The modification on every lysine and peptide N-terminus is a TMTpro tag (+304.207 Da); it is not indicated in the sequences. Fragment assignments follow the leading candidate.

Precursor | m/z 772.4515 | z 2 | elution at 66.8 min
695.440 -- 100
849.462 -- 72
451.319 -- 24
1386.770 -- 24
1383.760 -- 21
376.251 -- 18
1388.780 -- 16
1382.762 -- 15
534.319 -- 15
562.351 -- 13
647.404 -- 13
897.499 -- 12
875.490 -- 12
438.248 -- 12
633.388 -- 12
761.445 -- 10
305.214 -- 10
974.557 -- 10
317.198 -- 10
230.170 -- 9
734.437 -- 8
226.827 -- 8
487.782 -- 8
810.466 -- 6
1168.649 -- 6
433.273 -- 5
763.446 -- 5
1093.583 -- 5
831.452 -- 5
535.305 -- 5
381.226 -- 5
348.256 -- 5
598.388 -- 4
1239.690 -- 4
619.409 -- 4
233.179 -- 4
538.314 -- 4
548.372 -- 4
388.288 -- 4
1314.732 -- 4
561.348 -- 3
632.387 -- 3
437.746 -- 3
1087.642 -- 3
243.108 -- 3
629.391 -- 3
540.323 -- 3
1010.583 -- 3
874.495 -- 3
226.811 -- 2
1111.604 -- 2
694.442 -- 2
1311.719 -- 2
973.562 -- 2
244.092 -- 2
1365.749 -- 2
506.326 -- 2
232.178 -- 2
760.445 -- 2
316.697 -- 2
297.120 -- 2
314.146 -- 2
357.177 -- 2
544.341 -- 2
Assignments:
y1: 451.319
y2: 598.388
y3: 695.440
y4: 810.466
y5: 897.499
y6: 1010.583
y8: 1168.649
b1: 376.251
b2: 433.273
b3: 534.319
b4: 647.404
b5: 734.437
b6: 849.462
b8: 1093.583
b4-18: 629.391
b6-18: 831.452
a1: 348.256
a3: 506.326
a4: 619.409
precursor-18^2+: 763.446
tag ion: 305.214
Best match: AGTISDPFK
Probability correct: 99%
Close rivals: none
Chemical formula: C58[13C]14H116N12[15N]4O20 | Mass error: -1.2 ppm | Organism: Bdellovibrio bacteriovorus | Observed mass: 1542.888 Da

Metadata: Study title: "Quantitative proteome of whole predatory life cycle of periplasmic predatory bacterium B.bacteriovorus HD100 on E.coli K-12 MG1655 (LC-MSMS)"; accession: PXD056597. The origin of the sample is Bdellovibrio bacteriovorus HD100. Experimental condition: strain: HD100 and K-12 MG1655; material: cell pellet; genotype: wild type; medium: Ca/HEPES buffer. Protein cleavage by trypsin. The instrument in this experiment was Orbitrap Fusion Lumos.